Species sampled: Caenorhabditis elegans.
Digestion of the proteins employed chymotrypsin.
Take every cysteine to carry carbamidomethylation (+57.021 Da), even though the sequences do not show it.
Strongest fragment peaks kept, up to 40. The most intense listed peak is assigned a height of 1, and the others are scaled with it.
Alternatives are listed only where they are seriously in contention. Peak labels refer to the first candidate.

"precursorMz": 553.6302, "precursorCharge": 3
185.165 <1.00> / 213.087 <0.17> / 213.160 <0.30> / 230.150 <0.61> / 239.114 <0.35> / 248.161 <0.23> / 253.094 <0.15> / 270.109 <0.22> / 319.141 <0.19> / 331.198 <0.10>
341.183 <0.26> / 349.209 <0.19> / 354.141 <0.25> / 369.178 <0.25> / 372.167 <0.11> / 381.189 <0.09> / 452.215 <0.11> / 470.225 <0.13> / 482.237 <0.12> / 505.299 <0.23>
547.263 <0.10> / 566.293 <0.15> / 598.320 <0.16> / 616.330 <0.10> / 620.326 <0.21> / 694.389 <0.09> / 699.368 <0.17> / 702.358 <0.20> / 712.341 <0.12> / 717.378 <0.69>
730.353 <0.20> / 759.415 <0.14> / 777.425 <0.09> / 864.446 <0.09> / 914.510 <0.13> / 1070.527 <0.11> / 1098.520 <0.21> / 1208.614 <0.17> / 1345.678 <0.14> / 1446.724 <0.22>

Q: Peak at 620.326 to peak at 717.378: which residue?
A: The interval measures 97.052 and matches proline (P), residue mass 97.053.

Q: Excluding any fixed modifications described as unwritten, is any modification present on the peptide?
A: None to report.

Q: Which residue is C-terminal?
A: Threonine, symbol T.

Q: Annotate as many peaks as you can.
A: 185.165 = a(2)+, 213.087 = internal PD, 213.160 = b(2)+, 230.150 = y(2)-H2O+, 239.114 = internal TH, 248.161 = y(2)+, 253.094 = internal HD, 270.109 = internal PDG, 331.198 = y(3)-H2O+, 349.209 = y(3)+, 354.141 = internal THD, 369.178 = internal PDGV, 381.189 = internal HDK, 470.225 = internal PDGVT, 482.237 = internal THDK, 505.299 = y(5)+, 566.293 = b(5)+, 598.320 = internal PDGVTK, 620.326 = y(6)+, 694.389 = b(6)+, 699.368 = y(7)-H2O+, 717.378 = y(7)+, 777.425 = b(7)-H2O+, 864.446 = y(8)+, 1208.614 = y(11)+, 1345.678 = y(12)+, 1446.724 = y(13)+

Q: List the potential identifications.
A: VITHDKTFPDGVTKT
Chance of being right: 0.99

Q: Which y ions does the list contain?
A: y2, y3, y5, y6, y7, y8, y11, y12 and y13.

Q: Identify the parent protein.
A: Small ribosomal subunit protein eS6 (rps-6, Q9NEN6), residues 157 to 171.

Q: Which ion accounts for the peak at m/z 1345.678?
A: m/z 1345.678 is identified as y(12)+, representing the last 12 residues (HDKTFPDGVTKT), charge 1+.

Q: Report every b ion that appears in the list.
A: b2, b5 and b6.